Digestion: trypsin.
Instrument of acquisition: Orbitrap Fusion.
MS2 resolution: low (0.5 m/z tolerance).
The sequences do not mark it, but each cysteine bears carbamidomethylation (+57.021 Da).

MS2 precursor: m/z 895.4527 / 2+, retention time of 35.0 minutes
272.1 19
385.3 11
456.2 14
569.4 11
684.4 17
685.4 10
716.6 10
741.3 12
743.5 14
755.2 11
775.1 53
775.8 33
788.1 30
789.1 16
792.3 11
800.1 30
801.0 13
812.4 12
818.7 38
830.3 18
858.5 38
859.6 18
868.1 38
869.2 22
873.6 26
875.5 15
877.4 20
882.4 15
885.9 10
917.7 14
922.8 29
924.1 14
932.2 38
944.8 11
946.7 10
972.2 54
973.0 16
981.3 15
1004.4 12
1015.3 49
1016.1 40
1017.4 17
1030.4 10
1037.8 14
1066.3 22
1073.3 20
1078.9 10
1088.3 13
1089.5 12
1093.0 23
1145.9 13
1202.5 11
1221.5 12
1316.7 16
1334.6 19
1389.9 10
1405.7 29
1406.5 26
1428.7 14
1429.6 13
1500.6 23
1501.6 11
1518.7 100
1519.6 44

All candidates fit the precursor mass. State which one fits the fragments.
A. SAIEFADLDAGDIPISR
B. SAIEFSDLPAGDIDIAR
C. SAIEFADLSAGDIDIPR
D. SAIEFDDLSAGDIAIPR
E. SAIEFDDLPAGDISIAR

Option D. Matched ions (b and y): 3 for A, 6 for B, 5 for C, 12 for D and 3 for E.

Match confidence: 99%
Annotation:
* 1518.7 = y14
* 1519.6 = y14 13C
* 1405.7 = b14
* 272.1 = y2 or b3
* 1334.6 = b13
* 684.4 = y6
* 1316.7 = b13-H2O
* 882.4 = y9-NH3
* 456.2 = y4
* 812.4 = y8
* 741.3 = y7
* 1221.5 = b12
* 569.4 = y5
* 385.3 = y3
* 685.4 = y6 13C